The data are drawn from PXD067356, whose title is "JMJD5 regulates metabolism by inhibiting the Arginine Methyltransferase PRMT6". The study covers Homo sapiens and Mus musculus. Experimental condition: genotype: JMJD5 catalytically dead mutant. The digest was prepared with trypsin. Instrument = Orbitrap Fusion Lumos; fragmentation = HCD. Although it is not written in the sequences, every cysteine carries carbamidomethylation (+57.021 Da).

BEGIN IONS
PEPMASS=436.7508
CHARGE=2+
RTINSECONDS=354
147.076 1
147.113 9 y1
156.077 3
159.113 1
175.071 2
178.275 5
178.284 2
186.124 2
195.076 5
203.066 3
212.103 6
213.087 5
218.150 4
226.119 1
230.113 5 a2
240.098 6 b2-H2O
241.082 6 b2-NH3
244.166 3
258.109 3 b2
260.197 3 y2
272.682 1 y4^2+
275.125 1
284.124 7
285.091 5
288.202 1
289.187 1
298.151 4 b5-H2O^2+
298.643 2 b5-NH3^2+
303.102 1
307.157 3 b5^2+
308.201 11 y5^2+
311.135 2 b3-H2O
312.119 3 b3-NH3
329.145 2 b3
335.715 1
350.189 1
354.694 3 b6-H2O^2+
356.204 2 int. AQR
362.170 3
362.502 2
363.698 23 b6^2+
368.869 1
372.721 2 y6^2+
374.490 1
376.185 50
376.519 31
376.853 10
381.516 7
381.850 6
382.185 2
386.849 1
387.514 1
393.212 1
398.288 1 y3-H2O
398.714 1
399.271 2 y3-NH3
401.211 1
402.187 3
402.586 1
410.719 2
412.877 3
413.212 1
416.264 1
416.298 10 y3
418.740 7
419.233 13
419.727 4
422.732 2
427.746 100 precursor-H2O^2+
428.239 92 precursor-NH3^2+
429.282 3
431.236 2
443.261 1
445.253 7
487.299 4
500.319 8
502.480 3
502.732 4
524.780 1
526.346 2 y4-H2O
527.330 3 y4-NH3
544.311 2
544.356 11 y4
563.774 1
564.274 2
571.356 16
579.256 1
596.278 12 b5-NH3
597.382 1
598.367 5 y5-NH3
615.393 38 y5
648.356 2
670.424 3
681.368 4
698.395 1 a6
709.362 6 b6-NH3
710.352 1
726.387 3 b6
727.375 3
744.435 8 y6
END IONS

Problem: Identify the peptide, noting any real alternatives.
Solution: QEAQRLK [very strong]

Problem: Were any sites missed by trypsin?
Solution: Yes, 1; the enzyme did not cut after R5.